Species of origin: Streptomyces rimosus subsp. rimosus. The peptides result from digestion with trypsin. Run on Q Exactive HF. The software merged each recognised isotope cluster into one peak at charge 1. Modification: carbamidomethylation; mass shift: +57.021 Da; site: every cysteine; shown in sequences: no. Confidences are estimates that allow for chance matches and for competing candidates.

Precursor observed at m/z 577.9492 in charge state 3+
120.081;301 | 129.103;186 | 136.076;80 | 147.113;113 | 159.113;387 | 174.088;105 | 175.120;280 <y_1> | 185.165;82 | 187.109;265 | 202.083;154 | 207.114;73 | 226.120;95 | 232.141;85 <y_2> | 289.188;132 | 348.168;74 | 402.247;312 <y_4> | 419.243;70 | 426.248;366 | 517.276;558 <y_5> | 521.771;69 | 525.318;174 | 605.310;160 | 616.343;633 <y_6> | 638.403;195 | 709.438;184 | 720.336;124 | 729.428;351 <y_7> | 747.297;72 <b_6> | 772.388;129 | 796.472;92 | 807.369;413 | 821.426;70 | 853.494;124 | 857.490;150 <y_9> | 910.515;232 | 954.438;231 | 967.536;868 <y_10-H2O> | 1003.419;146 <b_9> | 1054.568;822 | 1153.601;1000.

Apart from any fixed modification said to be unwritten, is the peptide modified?
Modifications to report: none.

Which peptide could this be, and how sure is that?
1. CKDDLDQGAIVDAVGR	confident, 99%

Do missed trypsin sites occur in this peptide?
Cleavage was missed after K2, for a total of 1.